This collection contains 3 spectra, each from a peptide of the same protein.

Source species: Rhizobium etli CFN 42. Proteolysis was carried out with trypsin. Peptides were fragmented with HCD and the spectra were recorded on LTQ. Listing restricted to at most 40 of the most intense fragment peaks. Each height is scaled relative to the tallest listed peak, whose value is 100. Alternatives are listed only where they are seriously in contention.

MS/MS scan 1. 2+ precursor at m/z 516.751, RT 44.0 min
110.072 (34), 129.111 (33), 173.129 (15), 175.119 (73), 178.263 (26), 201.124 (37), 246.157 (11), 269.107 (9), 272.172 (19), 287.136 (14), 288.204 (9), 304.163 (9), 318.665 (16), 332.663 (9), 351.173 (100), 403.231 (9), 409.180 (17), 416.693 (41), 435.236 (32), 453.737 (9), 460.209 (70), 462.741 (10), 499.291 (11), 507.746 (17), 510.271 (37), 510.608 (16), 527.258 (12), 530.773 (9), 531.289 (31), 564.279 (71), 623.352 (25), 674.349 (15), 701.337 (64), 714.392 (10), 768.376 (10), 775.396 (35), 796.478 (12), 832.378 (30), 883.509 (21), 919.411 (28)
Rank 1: LSMHEYPR, probability 0.99
Fragment assignments: [(110.07, "imm H"), (173.13, "a2"), (175.12, "y1"), (201.12, "b2"), (269.11, "internal MH"), (272.17, "y2"), (351.17, "y5++"), (416.69, "y6++"), (435.24, "y3"), (460.21, "y7++"), (507.75, "prec-H2O++"), (564.28, "y4"), (701.34, "y5"), (832.38, "y6"), (919.41, "y7")]

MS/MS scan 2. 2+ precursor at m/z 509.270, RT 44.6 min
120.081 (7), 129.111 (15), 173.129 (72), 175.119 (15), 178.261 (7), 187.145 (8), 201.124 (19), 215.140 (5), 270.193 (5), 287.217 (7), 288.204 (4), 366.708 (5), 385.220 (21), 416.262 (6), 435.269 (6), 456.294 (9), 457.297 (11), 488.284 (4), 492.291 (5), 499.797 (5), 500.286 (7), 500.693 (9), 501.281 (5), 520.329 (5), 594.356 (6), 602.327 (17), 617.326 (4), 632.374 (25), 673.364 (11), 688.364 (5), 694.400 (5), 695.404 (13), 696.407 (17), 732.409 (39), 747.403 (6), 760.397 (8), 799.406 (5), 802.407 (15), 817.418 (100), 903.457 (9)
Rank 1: TVGSAGEALGR, probability 0.99
Fragment assignments: [(173.13, "a2"), (175.12, "y1"), (201.12, "b2"), (416.26, "y4"), (602.33, "y6"), (673.36, "y7"), (760.40, "y8"), (799.41, "y9-H2O"), (817.42, "y9")]

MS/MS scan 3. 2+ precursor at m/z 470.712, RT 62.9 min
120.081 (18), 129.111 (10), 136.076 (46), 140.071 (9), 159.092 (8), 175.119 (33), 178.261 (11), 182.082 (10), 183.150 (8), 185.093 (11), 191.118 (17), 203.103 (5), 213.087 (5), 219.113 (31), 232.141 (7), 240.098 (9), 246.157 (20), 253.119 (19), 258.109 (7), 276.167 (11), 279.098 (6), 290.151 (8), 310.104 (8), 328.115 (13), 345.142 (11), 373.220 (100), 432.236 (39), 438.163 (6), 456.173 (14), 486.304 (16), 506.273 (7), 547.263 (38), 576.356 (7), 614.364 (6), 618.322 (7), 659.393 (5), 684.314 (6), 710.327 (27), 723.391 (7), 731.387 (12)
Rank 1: ETYDWAR, probability 0.99
Fragment assignments: [(136.08, "imm Y"), (159.09, "imm W"), (175.12, "y1"), (203.10, "a2"), (213.09, "b2-H2O"), (246.16, "y2"), (432.24, "y3"), (547.26, "y4"), (710.33, "y5")]

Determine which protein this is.
Probable acetyl-CoA synthetase protein (RHE_CH03773, Q2K3R4).

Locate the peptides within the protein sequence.
TVGSAGEALGR (308-318), ETYDWAR (319-325), LSMHEYPR (506-513).

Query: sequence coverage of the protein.
A total of 26 of 550 residues (5%).